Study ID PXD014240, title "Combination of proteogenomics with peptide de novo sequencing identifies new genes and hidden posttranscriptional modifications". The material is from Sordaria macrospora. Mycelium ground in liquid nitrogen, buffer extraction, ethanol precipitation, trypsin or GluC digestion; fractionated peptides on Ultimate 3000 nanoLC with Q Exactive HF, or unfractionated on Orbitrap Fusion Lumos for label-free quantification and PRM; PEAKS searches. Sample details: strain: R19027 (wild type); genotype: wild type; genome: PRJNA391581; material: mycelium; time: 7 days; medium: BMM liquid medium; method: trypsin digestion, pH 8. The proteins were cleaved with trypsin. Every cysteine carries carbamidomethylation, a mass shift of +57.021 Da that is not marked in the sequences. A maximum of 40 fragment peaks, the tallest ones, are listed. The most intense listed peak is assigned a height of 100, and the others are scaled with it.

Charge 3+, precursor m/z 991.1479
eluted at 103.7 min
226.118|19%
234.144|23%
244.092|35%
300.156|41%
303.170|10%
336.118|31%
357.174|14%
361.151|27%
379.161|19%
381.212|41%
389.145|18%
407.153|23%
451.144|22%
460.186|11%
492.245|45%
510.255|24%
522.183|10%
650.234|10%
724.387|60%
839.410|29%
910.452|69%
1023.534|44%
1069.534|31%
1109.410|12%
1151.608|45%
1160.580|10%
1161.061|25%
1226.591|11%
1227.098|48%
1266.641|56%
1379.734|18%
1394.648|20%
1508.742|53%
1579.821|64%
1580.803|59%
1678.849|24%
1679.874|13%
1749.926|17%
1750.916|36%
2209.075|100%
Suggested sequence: IADGYDQACDIAVAELDKIADTIEFSK 99%
Chemical formula: C129H203N31O47S
Calculated mass: 2970.4168 Da
Mass error: +1.7 ppm
Share of listed intensity explained: 71%
Cleavages seen: 18 of 26
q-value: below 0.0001
Source protein: T-complex protein 1 subunit epsilon (SMACR_06155, A0A8S8ZFU0)
Species: Sordaria macrospora
Precursor neutral mass: 2970.422 Da
Residues the ladder does not order: I1-D3, D6-Q7, C9-D10, A12-V13, A14-E15, T22-I23, S26-K27
Identified fragments:
234.14	y2
381.21	y3
510.26	y4
724.39	y6
839.41	y7
910.45	y8
1023.53	y9
1151.61	y10
1266.64	y11
1379.73	y12
1579.82	y14
1749.93	y16
1069.53	y19^2
2209.08	y20
1226.59	y22^2
300.16	b3
357.17	b4
1109.41	b10
492.25	y4-H2O
303.17	y5-H2O^2
1160.58	y21-NH3^2
244.09	internal DQ
336.12	internal DGY
389.15	internal CDI
407.15	internal YDQ
451.14	internal DGYD
460.19	internal ACDI